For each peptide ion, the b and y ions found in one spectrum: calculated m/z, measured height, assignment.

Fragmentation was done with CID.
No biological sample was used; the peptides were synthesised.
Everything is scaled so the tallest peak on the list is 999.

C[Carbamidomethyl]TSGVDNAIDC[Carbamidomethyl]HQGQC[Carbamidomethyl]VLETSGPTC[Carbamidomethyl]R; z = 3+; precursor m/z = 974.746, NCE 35
335.150,28 (y2)
349.118,28 (b3)
406.139,14 (b4)
505.208,69 (b5)
533.250,250 (y4)
590.271,472 (y5)
620.234,97 (b6)
640.292,42 (y11^2+)
665.761,28 (b12^2+)
677.304,416 (y6)
704.321,28 (y12^2+)
732.832,55 (y13^2+)
734.277,55 (b7)
758.301,42 (b14^2+)
778.351,486 (y7)
796.861,28 (y14^2+)
805.315,97 (b8)
822.331,139 (b15^2+)
865.391,69 (y15^2+)
902.346,125 (b16^2+)
907.394,541 (y8)
918.399,111 (b9)
945.406,555 (y16^2+)
951.880,236 (b17^2+)
1002.920,791 (y17^2+)
1008.422,153 (b18^2+)
1020.478,486 (y9)
1033.426,97 (b10)
1059.462,402 (y18^2+)
1072.943,278 (b19^2+)
1119.546,111 (y10)
1123.467,111 (b20^2+)
1152.002,527 (y20^2+)
1166.983,180 (b21^2+)
1193.456,55 (b11)
1195.494,111 (b22^2+)
1209.515,999 (y21^2+)
1259.049,166 (y22^2+)
1279.577,166 (y11)
1294.544,28 (b24^2+)
1330.515,208 (b12)
1374.559,28 (b25^2+)
1407.635,14 (y12)
1458.574,28 (b13)
1464.657,55 (y13)
1643.654,55 (b15)

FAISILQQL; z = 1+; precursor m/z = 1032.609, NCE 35
388.219,60 (y3)
419.229,50 (b4)
501.303,180 (y4)
532.313,210 (b5)
614.387,70 (y5)
645.397,220 (b6)
701.419,210 (y6)
773.456,519 (b7)
814.503,100 (y7)
885.540,30 (y8)
901.514,999 (b8)

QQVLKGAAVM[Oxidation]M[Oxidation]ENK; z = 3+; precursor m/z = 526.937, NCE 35
261.156,200 (y2)
342.638,200 (y5^2+)
390.198,200 (y3)
392.172,400 (y6^2+)
427.691,300 (y7^2+)
491.720,200 (y9^2+)
537.234,200 (y4)
555.768,599 (y10^2+)
612.310,699 (y11^2+)
661.844,899 (y12^2+)
684.269,999 (y5)
716.850,100 (b13^2+)
783.338,200 (y6)
854.375,100 (y7)

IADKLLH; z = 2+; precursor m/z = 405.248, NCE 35
156.077,460 (y1)
185.128,270 (b2)
255.674,40 (y4^2+)
269.161,90 (y2)
300.155,110 (b3)
313.187,340 (y5^2+)
327.713,200 (b6^2+)
348.706,599 (y6^2+)
382.245,220 (y3)
428.250,60 (b4)
510.340,170 (y4)
541.334,120 (b5)
625.367,999 (y5)
654.419,529 (b6)
696.404,529 (y6)

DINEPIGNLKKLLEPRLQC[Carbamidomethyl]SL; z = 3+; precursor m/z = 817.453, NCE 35
343.161,30 (b3)
472.204,50 (b4)
668.385,40 (b12^2+)
678.887,20 (y11^2+)
682.341,10 (b6)
724.927,60 (b13^2+)
739.362,10 (b7)
742.935,20 (y12^2+)
789.448,100 (b14^2+)
799.477,20 (y13^2+)
856.498,20 (y14^2+)
873.461,270 (y7)
885.009,70 (y15^2+)
916.025,20 (b16^2+)
941.551,30 (y16^2+)
966.489,10 (b9)
972.568,30 (b17^2+)
990.077,999 (y17^2+)
1002.504,130 (y8)
1036.597,80 (b18^2+)
1054.598,120 (y18^2+)
1094.584,10 (b10)
1111.620,290 (y19^2+)
1115.588,80 (y9)
1116.612,60 (b19^2+)
1160.128,20 (b20^2+)
1228.672,30 (y10)

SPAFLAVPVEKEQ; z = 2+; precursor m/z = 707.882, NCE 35
256.129,20 (b3)
403.198,50 (b4)
404.214,50 (y3)
516.282,100 (b5)
533.257,40 (y4)
570.327,30 (b11^2+)
587.319,210 (b6)
615.840,20 (y11^2+)
632.325,20 (y5)
634.848,70 (b12^2+)
664.366,20 (y12^2+)
686.387,639 (b7)
729.378,999 (y6)
783.440,10 (b8)
828.446,230 (y7)
882.508,30 (b9)
899.483,190 (y8)
1011.551,40 (b10)
1012.567,100 (y9)
1139.646,30 (b11)
1159.636,20 (y10)
1268.688,90 (b12)

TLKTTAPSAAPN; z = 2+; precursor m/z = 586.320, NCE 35
215.139,20 (b2)
230.114,420 (y2)
301.151,90 (y3)
343.234,30 (b3)
372.188,10 (y4)
444.282,20 (b4)
459.220,20 (y5)
471.766,30 (b10^2+)
479.254,40 (y10^2+)
520.293,70 (b11^2+)
545.329,110 (b5)
556.273,509 (y6)
616.366,410 (b6)
627.310,120 (y7)
713.419,10 (b7)
728.357,40 (y8)
800.451,20 (b8)
829.405,140 (y9)
871.488,160 (b9)
942.525,999 (b10)
957.500,70 (y10)

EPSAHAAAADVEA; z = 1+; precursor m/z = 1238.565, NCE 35
504.230,200 (y5)
522.231,20 (b5)
575.267,270 (y6)
593.268,80 (b6)
646.304,310 (y7)
664.305,130 (b7)
717.341,380 (y8)
735.342,140 (b8)
806.379,240 (b9)
854.400,110 (y9)
921.406,340 (b10)
925.437,70 (y10)
1012.469,250 (y11)
1020.474,999 (b11)
1109.522,440 (y12)
1149.517,679 (b12)

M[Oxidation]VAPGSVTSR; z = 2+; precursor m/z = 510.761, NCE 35
247.111,280 (b2)
318.148,599 (b3)
352.190,40 (y7^2+)
363.199,80 (y3)
387.709,50 (y8^2+)
462.267,20 (y4)
549.299,10 (y5)
606.321,20 (y6)
658.323,40 (b7)
703.373,999 (y7)
774.410,360 (y8)